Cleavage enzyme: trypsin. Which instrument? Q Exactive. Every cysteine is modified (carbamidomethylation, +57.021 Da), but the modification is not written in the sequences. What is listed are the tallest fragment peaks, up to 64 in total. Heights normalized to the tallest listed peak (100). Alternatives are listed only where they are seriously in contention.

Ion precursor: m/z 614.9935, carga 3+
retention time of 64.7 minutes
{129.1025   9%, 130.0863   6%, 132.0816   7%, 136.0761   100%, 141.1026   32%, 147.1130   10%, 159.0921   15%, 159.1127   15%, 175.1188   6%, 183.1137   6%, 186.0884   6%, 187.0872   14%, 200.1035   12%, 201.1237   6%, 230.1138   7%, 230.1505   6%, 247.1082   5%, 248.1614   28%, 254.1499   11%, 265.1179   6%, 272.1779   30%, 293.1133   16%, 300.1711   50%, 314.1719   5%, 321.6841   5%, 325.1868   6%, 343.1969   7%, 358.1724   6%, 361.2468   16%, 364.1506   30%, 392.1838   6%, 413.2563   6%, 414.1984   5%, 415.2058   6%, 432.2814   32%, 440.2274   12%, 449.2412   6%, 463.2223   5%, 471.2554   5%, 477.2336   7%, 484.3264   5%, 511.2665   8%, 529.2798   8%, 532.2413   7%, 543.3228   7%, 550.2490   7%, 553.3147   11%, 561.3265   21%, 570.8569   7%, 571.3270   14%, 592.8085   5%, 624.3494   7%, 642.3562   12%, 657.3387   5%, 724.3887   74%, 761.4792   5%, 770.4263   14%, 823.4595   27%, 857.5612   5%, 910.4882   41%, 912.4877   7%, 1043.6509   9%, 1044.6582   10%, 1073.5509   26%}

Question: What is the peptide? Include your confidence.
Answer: LWLSAAQYSVYEALTK - almost certain, 99%

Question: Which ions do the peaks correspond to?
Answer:
129.1025  y1-H2O
130.0863  y1-NH3
136.0761  imm. Y
147.1130  y1
159.0921  imm. W
183.1137  LS-H2O internal
200.1035  AQ internal
201.1237  LS internal
230.1138  SAA internal
230.1505  y2-H2O
248.1614  y2
265.1179  YE-CO internal
272.1779  a2
293.1133  YE internal
300.1711  b2
314.1719  EAL internal
343.1969  LSAA internal
358.1724  SAAQ internal
361.2468  y3
364.1506  YEA internal
392.1838  VYE internal
413.2563  b3
432.2814  y4
463.2223  VYEA internal
477.2336  YEAL internal
543.3228  y5-H2O
553.3147  b5-H2O
561.3265  y5
571.3270  b5
624.3494  b6-H2O
642.3562  b6
724.3887  y6
770.4263  b7
823.4595  y7
910.4882  y8
1073.5509  y9

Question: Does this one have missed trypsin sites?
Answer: There are none.

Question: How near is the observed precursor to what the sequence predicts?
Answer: m/z (calc) = 614.9927; error = +1.3 ppm.